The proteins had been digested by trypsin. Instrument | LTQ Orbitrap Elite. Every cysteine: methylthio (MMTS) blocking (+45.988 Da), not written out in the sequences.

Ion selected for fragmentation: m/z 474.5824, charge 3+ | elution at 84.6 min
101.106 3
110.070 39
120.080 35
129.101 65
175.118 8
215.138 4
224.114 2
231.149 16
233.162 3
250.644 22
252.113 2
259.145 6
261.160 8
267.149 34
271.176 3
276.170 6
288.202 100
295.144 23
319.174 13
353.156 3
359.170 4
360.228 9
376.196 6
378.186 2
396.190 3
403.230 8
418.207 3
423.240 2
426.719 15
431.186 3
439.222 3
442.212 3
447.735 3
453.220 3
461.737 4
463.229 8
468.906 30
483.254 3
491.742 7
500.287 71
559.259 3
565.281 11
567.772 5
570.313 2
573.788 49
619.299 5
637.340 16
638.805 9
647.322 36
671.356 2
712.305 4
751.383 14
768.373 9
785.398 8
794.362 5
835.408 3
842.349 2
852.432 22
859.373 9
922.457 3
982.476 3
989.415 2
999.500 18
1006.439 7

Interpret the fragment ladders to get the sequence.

The neutral mass calculated from the precursor m/z 474.5824 and charge 3+ is 1420.725 Da.

Start at 19.018 (water plus a proton) and follow the y series from the C-terminus:
y1 175.118: +156.100 = R
y2 288.202: +113.084 = L/I
y3 403.230: +115.028 = D
y4 500.287: +97.057 = P
y5 637.340: +137.053 = H
y6 751.383: +114.043 = N
y7 852.432: +101.049 = T
y8 999.500: +147.068 = F
Taking the last y ion from MH+ leaves 422.23 = a stretch that the mass alone does not identify

b series, N-terminal residue first, counted from a proton (1.007):
b2 276.170: +275.163 = tentatively F + K, order unknown
b3 423.240: +147.070 = F
b4 570.313: +147.073 = F
b5 671.356: +101.043 = T
b6 785.398: +114.042 = N
b7 922.457: +137.059 = H

That gives {275.163}FFTNHPDLR; these steps do not settle the rest. Leu and Ile weigh the same, so both are written L.

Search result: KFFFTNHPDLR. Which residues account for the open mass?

- KF: calculated 275.163, observed 275.163
The whole peptide comes to 1420.725 Da, against 1420.725 measured.

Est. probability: 99%
Peaks accounted for:
ion	m/z
a1	101.106
H immonium	110.070
F immonium	120.080
y1	175.118
y4++	250.644
b2-NH3	259.145
int(FF-CO)	267.149
y2-NH3	271.176
b2	276.170
y2	288.202
int(FF)	295.144
y5++	319.174
int(TNH)	353.156
y6++	376.196
int(FFT)	396.190
y3	403.230
y7-NH3++	418.207
b3	423.240
y7++	426.719
int(FFF)	442.212
b7-NH3++	453.220
b7++	461.737
int(HPDL)	463.229
p-NH3+++	468.906
y4-NH3	483.254
y8-NH3++	491.742
y4	500.287
b9-NH3++	559.259
b9++	567.772
b4	570.313
y9++	573.788
y5	637.340
y10-NH3++	638.805
y10++	647.322
b5	671.356
y6	751.383
b6-NH3	768.373
b6	785.398
y7-NH3	835.408
y7	852.432
b7	922.457
y8-NH3	982.476
y8	999.500